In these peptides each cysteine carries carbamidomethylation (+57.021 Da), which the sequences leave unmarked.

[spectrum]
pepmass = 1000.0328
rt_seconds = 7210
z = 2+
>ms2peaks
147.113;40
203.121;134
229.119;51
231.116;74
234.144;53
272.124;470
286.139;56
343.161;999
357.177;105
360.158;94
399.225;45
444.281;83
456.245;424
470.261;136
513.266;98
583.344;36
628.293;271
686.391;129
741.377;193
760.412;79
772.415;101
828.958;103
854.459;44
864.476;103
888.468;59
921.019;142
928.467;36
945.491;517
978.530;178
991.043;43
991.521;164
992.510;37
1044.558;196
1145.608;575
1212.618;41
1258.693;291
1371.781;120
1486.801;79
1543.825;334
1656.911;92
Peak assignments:
y1 +K	147.113
y2 +S	234.144
y4 +PL	444.281
y6 +CR	760.412
y7 +Q	888.468
y8 +G	945.491
y9 +V	1044.558
y10 +T	1145.608
y11 +I	1258.693
y12 +L	1371.781
y12(2+)	686.391
y13 +D	1486.801
y14 +G	1543.825
y14(2+)	772.415
y15 +L	1656.911
y15(2+)	828.958
y16(2+) +A	864.476
y17(2+) +I	921.019
b2 +[Carbamyl]-DI	272.124
b3 +A	343.161
b4 +L	456.245
b5 +G	513.266
b6 +D	628.293
b7 +L	741.377
b8 +I	854.459
y8-NH3	928.467
p-NH3(2+)	991.521
internal-DL	229.119
internal-LGD	286.139
internal-ALGD	357.177
internal-LGDL	399.225
Candidate: [Carbamyl]-DIALGDLITVGQCRPLSK - 90%
Mass error: -2.9 ppm | Bond coverage: 15 of 17 | Protein's organism: Nematostella vectensis | Measured neutral mass: 1998.051 Da | Order not shown by the fragments: C13-R14, P15-L16

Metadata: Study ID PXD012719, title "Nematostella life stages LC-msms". The analysed material came from Nematostella vectensis. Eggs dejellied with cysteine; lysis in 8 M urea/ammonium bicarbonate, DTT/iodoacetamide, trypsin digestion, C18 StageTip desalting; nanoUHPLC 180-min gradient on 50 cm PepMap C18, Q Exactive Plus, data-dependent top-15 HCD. Cleavage enzyme: trypsin. Fragmentation type: HCD.